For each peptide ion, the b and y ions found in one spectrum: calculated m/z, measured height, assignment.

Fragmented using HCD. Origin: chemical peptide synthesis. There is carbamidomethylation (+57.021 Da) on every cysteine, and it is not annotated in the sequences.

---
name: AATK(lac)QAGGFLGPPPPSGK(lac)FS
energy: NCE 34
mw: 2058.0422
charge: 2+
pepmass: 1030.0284
peaks:
  143.081: 2  # b2
  253.118: 9  # y2
  444.245: 4  # b4
  537.783: 3  # b11(2+)
  572.304: 8  # b5
  643.341: 9  # b6
  694.341: 19  # y6
  757.384: 7  # b8
  791.393: 100  # y7
  888.446: 88  # y8
  904.452: 8  # b9
  985.499: 78  # y9
  1042.520: 18  # y10
  1074.558: 11  # b11
  1171.611: 8  # b12
  1365.716: 3  # b14

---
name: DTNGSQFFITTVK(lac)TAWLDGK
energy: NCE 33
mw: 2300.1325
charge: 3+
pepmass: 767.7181
peaks:
  147.113: 11  # y1
  204.134: 55  # y2
  217.082: 22  # b2
  309.666: 1  # y5(2+)
  319.161: 66  # y3
  331.125: 4  # b3
  388.146: 12  # b4
  432.245: 52  # y4
  475.178: 6  # b5
  495.766: 10  # y8(2+)
  545.301: 5  # y9(2+)
  603.237: 10  # b6
  618.325: 66  # y5
  689.362: 58  # y6
  750.305: 24  # b7
  776.424: 3  # y13(2+)
  790.409: 100  # y7
  897.374: 24  # b8
  990.525: 97  # y8
  1010.458: 14  # b9
  1089.594: 29  # y9
  1190.642: 24  # y10
  1291.689: 26  # y11
  1404.773: 5  # y12
  1551.842: 3  # y13

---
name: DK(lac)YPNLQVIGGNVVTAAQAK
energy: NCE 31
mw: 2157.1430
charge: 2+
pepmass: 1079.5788
peaks:
  147.113: 11  # y1
  218.150: 11  # y2
  316.150: 100  # b2
  346.208: 15  # y3
  417.246: 28  # y4
  479.214: 73  # b3
  488.283: 13  # y5
  508.280: 1  # y11(2+)
  564.822: 1  # y12(2+)
  576.266: 4  # b4
  589.330: 30  # y6
  614.356: 1  # y13(2+)
  629.327: 4  # b11(2+)
  688.399: 31  # y7
  690.309: 5  # b5
  787.467: 8  # y8
  803.393: 22  # b6
  840.476: 32  # y17(2+)
  901.510: 8  # y9
  922.007: 34  # y18(2+)
  931.452: 7  # b7
  958.532: 22  # y10
  1015.553: 98  # y11
  1030.520: 5  # b8
  1128.637: 94  # y12
  1143.604: 10  # b9
  1227.706: 35  # y13
  1355.764: 36  # y14
  1371.690: 1  # b12
  1468.848: 18  # y15
  1470.759: 3  # b13
  1569.827: 1  # b14
  1679.944: 22  # y17

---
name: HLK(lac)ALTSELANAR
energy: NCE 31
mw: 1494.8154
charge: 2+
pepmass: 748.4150
peaks:
  175.119: 100  # y1
  246.156: 16  # y2
  251.150: 31  # b2
  368.721: 1  # b6(2+)
  431.225: 4  # y8(2+)
  451.266: 8  # b3
  522.303: 4  # b4
  523.285: 4  # y10(2+)
  544.320: 4  # y5
  736.435: 1  # b6
  760.395: 5  # y7
  861.442: 6  # y8
  952.510: 1  # b8
  974.527: 8  # y9
  1045.564: 9  # y10
  1245.680: 11  # y11
  1250.674: 1  # b11
  1321.711: 1  # b12
  1358.764: 6  # y12

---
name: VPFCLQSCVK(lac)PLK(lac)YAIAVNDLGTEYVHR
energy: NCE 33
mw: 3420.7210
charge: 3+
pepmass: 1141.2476
peaks:
  175.119: 26  # y1
  197.128: 7  # b2
  312.178: 19  # y2
  344.197: 3  # b3
  487.756: 3  # y8(2+)
  574.310: 35  # y4
  602.291: 3  # y10(2+)
  651.826: 3  # y11(2+)
  687.344: 5  # y12(2+)
  703.352: 10  # y5
  804.400: 14  # y6
  860.936: 2  # y15(2+)
  861.421: 48  # y7
  974.505: 61  # y8
  1066.063: 2  # y18(2+)
  1089.532: 26  # y9
  1166.121: 2  # y19(2+)
  1203.575: 87  # y10
  1302.644: 68  # y11
  1373.681: 100  # y12
  1403.216: 64  # y23(2+)
  1486.765: 43  # y13
  1557.802: 36  # y14
  1720.865: 33  # y15
  1920.981: 7  # y16

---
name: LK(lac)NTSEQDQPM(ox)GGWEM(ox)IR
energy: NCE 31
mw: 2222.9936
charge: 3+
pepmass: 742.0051
peaks:
  175.119: 17  # y1
  288.203: 5  # y2
  314.207: 38  # b2
  404.195: 1  # y6(2+)
  428.250: 13  # b3
  432.705: 1  # y7(2+)
  435.238: 9  # y3
  437.219: 6  # b7(2+)
  494.733: 7  # b8(2+)
  506.223: 6  # y8(2+)
  529.298: 14  # b4
  554.749: 100  # y9(2+)
  558.762: 2  # b9(2+)
  564.281: 17  # y4
  607.288: 1  # b10(2+)
  616.330: 8  # b5
  676.292: 3  # y11(2+)
  709.317: 4  # b12(2+)
  737.828: 1  # b13(2+)
  740.321: 1  # y12(2+)
  745.373: 16  # b6
  750.360: 7  # y5
  804.843: 1  # y13(2+)
  807.382: 13  # y6
  848.359: 2  # y14(2+)
  864.403: 46  # y7
  873.431: 5  # b7
  988.458: 6  # b8
  1011.439: 8  # y8
  1055.962: 1  # y17(2+)
  1108.491: 38  # y9
  1116.517: 6  # b9
  1236.550: 2  # y10
  1351.577: 1  # y11
  1479.635: 1  # y12
  1796.758: 1  # y15

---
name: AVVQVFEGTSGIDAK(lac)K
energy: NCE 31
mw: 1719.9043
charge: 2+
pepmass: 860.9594
peaks:
  147.113: 19  # y1
  171.113: 78  # b2
  270.181: 42  # b3
  347.229: 34  # y2
  398.240: 58  # b4
  418.266: 24  # y3
  446.243: 2  # y8(2+)
  497.308: 18  # b5
  533.293: 29  # y4
  539.275: 3  # y10(2+)
  612.809: 1  # y11(2+)
  644.377: 5  # b6
  646.377: 6  # y5
  703.398: 24  # y6
  726.372: 3  # y13(2+)
  773.419: 3  # b7
  790.430: 26  # y7
  825.441: 1  # y15(2+)
  891.478: 13  # y8
  931.488: 2  # b9
  948.500: 70  # y9
  1018.520: 1  # b10
  1075.542: 2  # b11
  1077.542: 39  # y10
  1224.611: 100  # y11
  1303.653: 1  # b13
  1323.679: 35  # y12
  1374.690: 1  # b14
  1451.738: 8  # y13
  1550.806: 2  # y14

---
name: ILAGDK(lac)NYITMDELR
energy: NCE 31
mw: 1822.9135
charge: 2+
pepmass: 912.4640
peaks:
  175.119: 41  # y1
  227.175: 80  # b2
  288.203: 22  # y2
  298.213: 10  # b3
  355.234: 2  # b4
  417.246: 25  # y3
  439.226: 1  # y7(2+)
  470.261: 7  # b5
  532.273: 20  # y4
  581.311: 3  # b10(2+)
  663.313: 20  # y5
  670.377: 7  # b6
  677.837: 2  # y10(2+)
  735.351: 2  # y11(2+)
  764.361: 100  # y6
  784.420: 3  # b7
  799.380: 5  # y13(2+)
  855.922: 8  # y14(2+)
  877.445: 62  # y7
  947.483: 10  # b8
  1040.508: 41  # y8
  1060.567: 1  # b9
  1154.551: 80  # y9
  1161.615: 1  # b10
  1354.667: 19  # y10
  1469.694: 7  # y11
  1526.716: 39  # y12
  1536.725: 1  # b13
  1597.753: 39  # y13
  1710.837: 1  # y14

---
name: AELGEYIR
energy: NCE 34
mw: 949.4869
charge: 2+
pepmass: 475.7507
peaks:
  175.119: 44  # y1
  201.087: 48  # b2
  288.203: 7  # y2
  314.171: 1  # b3
  371.193: 4  # b4
  451.266: 28  # y3
  580.309: 15  # y4
  637.330: 100  # y5
  750.414: 99  # y6
  879.457: 5  # y7